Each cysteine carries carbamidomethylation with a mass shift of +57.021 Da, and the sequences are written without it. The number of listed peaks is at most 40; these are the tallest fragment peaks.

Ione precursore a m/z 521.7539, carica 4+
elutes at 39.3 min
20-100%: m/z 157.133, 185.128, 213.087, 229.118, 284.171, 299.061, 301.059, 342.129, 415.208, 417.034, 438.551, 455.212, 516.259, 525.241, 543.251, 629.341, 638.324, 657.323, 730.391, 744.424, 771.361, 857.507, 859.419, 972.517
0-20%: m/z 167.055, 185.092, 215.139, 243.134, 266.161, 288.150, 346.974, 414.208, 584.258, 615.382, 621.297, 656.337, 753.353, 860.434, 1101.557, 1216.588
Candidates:
  EREQLDPDELETITMHK (confidence 0.99)
Modified residues: none; Elemental formula: C87H142N24O33S; Calculated mass: 2082.9892 Da; Explained intensity: 63%; Cleavages seen: 11 of 16; Protein's organism: Homo sapiens; Residues whose order the peaks leave open: E1-Q4, L10-E11, H16-K17
Ions assigned:
284.171: y2
415.208: y3
516.259: y4
629.341: y5
730.391: y6
972.517: y8
1101.557: y9
1216.588: y10
657.323: y11++
438.551: y11+++
543.251: b4
656.337: b5
771.361: b6
266.161: y2-H2O
525.241: b4-H2O
638.324: b5-H2O
753.353: b6-H2O
185.092: internal-DP-CO
213.087: internal-DP
215.139: internal-TI
229.118: internal-LD
243.134: internal-EL
342.129: internal-PDE
414.208: internal-REQ
455.212: internal-PDEL
584.258: internal-PDELE

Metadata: Taxon: Homo sapiens. Fragmented by HCD.